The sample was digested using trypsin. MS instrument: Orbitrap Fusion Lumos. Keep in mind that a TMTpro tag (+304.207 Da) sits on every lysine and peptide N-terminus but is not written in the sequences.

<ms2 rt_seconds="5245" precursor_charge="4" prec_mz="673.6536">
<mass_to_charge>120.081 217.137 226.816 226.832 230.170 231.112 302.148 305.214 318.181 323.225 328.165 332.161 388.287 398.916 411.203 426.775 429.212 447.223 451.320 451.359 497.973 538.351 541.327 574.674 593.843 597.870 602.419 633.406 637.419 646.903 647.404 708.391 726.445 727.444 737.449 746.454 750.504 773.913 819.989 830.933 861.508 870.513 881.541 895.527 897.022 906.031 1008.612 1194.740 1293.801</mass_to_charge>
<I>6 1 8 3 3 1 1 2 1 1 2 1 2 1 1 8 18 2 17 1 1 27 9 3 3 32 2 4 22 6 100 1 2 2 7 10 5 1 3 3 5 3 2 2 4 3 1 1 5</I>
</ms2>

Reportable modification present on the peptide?
Yes. On the peptide: deamidation on N2.

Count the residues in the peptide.
It contains 17 residues.

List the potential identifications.
KN(+0.98)GTALVPTFTAMIVSK
How sure: 0.99
Close rivals: none

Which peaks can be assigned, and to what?
120.081 = immonium F, 305.214 = tag ion, 426.775 = b2(2+), 447.223 = internal PTFT, 451.320 = y1, 538.351 = y2, 541.327 = b5(2+), 597.870 = b6(2+), 637.419 = y3, 647.404 = b7(2+), 737.449 = b9-H2O(2+), 746.454 = b9(2+), 750.504 = y4, 819.989 = b10(2+), 861.508 = b11-H2O(2+), 870.513 = b11(2+), 881.541 = y5, 897.022 = b12-H2O(2+), 906.031 = b12(2+), 1194.740 = b6, 1293.801 = b7

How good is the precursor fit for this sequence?
The theoretical value, m/z 673.6538, yields a relative error of -0.4 ppm.

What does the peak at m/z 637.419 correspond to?
Ion: y3. m/z: 637.419. Corresponds to the last 3 residues (VSK), charge 1+.